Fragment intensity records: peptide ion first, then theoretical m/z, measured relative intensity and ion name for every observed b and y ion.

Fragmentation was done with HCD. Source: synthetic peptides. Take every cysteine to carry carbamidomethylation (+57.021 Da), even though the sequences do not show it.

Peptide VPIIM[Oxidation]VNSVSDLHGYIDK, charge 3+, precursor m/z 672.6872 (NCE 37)
{1446.72, 11} (y13)
{1347.65, 16} (y12)
{1146.58, 11} (y10)
{1047.51, 91} (y9)
{960.48, 10} (y8)
{845.45, 34} (y7)
{732.37, 53} (y6)
{595.31, 79} (y5)
{570.33, 45} (b5)
{538.29, 16} (y4)
{524.26, 15} (y9^2+)
{423.23, 8} (y7^2+)
{375.22, 13} (y3)
{366.69, 14} (y6^2+)
{310.21, 35} (b3)
{262.14, 62} (y2)
{197.13, 100} (b2)
{147.11, 73} (y1)

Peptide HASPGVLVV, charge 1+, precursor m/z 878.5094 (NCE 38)
{761.43, 2} (b8)
{670.41, 1} (y7)
{662.36, 9} (b7)
{583.38, 6} (y6)
{549.28, 14} (b6)
{450.21, 8} (b5)
{393.19, 1} (b4)
{296.14, 40} (b3)
{217.15, 3} (y2)
{209.10, 100} (b2)
{118.09, 1} (y1)

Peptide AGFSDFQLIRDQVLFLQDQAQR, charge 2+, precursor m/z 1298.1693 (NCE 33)
{1460.75, 10} (y12)
{1345.72, 24} (y11)
{1250.62, 23} (b11)
{1135.59, 7} (b10)
{1118.60, 7} (y9)
{1059.58, 74} (y17^2+)
{1005.51, 11} (y8)
{866.40, 6} (b8)
{858.44, 6} (y7)
{745.36, 6} (y6)
{617.30, 10} (y5)
{502.27, 100} (y4)
{374.21, 6} (y3)
{303.18, 5} (y2)
{276.13, 4} (b3)
{175.12, 22} (y1)

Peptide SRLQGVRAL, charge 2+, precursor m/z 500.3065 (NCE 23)
{756.47, 93} (y7)
{643.39, 42} (y6)
{515.33, 44} (y5)
{434.76, 23} (b8^2+)
{399.24, 100} (b7^2+)
{244.14, 48} (b2)
{203.14, 25} (y2)
{132.10, 23} (y1)

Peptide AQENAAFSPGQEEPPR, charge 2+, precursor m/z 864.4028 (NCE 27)
{1528.70, 11} (y14)
{1399.66, 14} (y13)
{1359.58, 4} (b13)
{1285.62, 17} (y12)
{1230.54, 1} (b12)
{1214.58, 52} (y11)
{1143.54, 71} (y10)
{1101.50, 1} (b11)
{996.47, 88} (y9)
{916.42, 1} (b9)
{909.44, 100} (y8)
{828.88, 1} (y15^2+)
{819.36, 9} (b8)
{812.39, 7} (y7)
{764.85, 2} (y14^2+)
{755.37, 2} (y6)
{732.33, 10} (b7)
{700.33, 1} (y13^2+)
{643.31, 1} (y12^2+)
{627.31, 6} (y5)
{585.26, 14} (b6)
{572.28, 1} (y10^2+)
{514.23, 22} (b5)
{498.74, 1} (y9^2+)
{498.27, 8} (y4)
{455.22, 2} (y8^2+)
{443.19, 7} (b4)
{369.22, 44} (y3)
{329.15, 9} (b3)
{272.17, 2} (y2)
{200.10, 22} (b2)
{175.12, 2} (y1)

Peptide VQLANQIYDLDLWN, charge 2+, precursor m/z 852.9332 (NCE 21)
{1572.81, 4} (b13)
{1477.73, 3} (y12)
{1386.73, 92} (b12)
{1293.61, 5} (y10)
{1273.64, 55} (b11)
{1179.57, 3} (y9)
{1158.62, 25} (b10)
{1051.51, 8} (y8)
{1045.53, 17} (b9)
{938.43, 40} (y7)
{930.50, 25} (b8)
{775.36, 17} (y6)
{767.44, 52} (b7)
{660.34, 7} (y5)
{654.36, 21} (b6)
{547.25, 19} (y4)
{526.30, 11} (b5)
{432.22, 15} (y3)
{412.26, 10} (b4)
{341.22, 14} (b3)
{319.14, 100} (y2)
{228.13, 16} (b2)
{133.06, 9} (y1)

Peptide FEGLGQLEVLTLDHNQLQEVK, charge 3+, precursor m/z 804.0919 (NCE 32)
{1778.96, 2} (y15)
{1665.88, 6} (y14)
{1536.84, 10} (y13)
{1437.77, 23} (y12)
{1324.69, 31} (y11)
{1223.64, 14} (y10)
{1132.58, 6} (b20^2+)
{1132.10, 4} (y20^2+)
{1110.55, 22} (y9)
{1067.58, 41} (y19^2+)
{1039.07, 7} (y18^2+)
{995.53, 20} (y8)
{982.53, 52} (y17^2+)
{973.50, 6} (b9)
{954.02, 7} (y16^2+)
{889.99, 35} (y15^2+)
{874.43, 2} (b8)
{858.47, 12} (y7)
{833.44, 29} (y14^2+)
{768.92, 21} (y13^2+)
{745.39, 2} (b7)
{744.43, 5} (y6)
{719.39, 18} (y12^2+)
{662.85, 14} (y11^2+)
{632.30, 2} (b6)
{616.37, 8} (y5)
{612.32, 4} (y10^2+)
{555.78, 3} (y9^2+)
{503.28, 11} (y4)
{498.27, 6} (y8^2+)
{447.22, 6} (b4)
{375.22, 9} (y3)
{334.14, 100} (b3)
{277.12, 75} (b2)
{246.18, 21} (y2)
{147.11, 14} (y1)

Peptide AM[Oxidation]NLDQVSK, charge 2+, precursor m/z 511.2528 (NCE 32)
{950.46, 2} (y8)
{803.43, 100} (y7)
{788.36, 1} (b7)
{689.38, 23} (y6)
{576.30, 45} (y5)
{561.23, 3} (b5)
{475.73, 13} (y8^2+)
{461.27, 17} (y4)
{446.21, 4} (b4)
{333.21, 16} (y3)
{333.12, 20} (b3)
{234.14, 39} (y2)
{219.08, 45} (b2)
{147.11, 13} (y1)